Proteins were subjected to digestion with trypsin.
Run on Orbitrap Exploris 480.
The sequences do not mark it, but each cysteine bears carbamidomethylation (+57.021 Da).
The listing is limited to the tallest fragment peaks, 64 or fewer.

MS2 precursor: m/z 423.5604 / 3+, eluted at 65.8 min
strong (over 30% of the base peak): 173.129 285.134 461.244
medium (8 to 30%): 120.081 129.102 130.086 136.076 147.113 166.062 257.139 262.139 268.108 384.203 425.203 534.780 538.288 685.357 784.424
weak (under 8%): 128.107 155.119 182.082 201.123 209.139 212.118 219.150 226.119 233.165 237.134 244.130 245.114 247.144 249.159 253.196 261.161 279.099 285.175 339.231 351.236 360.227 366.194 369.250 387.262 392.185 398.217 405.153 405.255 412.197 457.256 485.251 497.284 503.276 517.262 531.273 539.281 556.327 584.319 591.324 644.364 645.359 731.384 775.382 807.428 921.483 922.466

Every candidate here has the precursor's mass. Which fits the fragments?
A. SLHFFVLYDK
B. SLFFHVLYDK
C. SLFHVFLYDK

C
Looking at matched b and y ions, we get 11 for A, 11 for B and 15 for C.

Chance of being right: 99%
Ion assignments: 173.13: a(2), 285.13: int FH, 461.24: y(7) 2+, 784.42: y(6), 685.36: y(5), 147.11: y(1), 120.08: imm. F, 425.20: y(3), 262.14: y(2), 534.78: y(8) 2+, 384.20: y(6)-NH3 2+, 130.09: y(1)-NH3, 136.08: imm. Y, 129.10: y(1)-H2O, 257.14: int FH-CO, 538.29: y(4), 237.13: int HV, 201.12: b(2), 398.22: int LFH, 209.14: int HV-CO, 247.14: int VF, 360.23: int VFL, 921.48: y(7), 497.28: int LFHV, 584.32: b(5), 233.17: int LF-CO, 485.25: b(4), 531.27: int FHVF, 261.16: int LF, 731.38: b(6), 219.15: int VF-CO, 244.13: y(2)-H2O, 457.26: a(4), 591.32: y(9) 2+, 392.19: int LYD, 279.10: int YD, 245.11: y(2)-NH3, 556.33: a(5), 366.19: b(6) 2+